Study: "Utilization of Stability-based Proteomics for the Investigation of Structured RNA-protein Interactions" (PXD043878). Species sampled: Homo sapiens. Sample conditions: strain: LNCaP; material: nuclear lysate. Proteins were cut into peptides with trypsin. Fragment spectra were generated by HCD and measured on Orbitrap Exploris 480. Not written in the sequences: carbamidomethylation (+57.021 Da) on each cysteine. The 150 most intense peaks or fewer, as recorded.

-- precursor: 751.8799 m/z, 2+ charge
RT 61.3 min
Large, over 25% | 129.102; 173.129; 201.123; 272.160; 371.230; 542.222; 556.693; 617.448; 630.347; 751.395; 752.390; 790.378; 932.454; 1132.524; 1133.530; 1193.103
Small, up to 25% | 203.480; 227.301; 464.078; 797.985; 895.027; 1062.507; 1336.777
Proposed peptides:
  SIAVAEAACPGITDK (confidence 90%)
Modified residues: only the fixed ones; Elemental formula: C63H107N17O23S; Precursor error: +0.4 ppm; Explained intensity: 60%; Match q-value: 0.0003; Protein match: Serine/threonine-protein kinase 26 (STK26, Q9P289); Position in protein: 384-398; Order not shown by the fragments: S1-I2, A5-E6, P10-K15
Peak assignments: 129.102 (y1-H2O) | 173.129 (a2) | 201.123 (b2) | 272.160 (b3) | 371.230 (b4) | 630.347 (y6) | 790.378 (y7) | 932.454 (y9) | 1132.524 (y11) | 1133.530 (y11 isotope)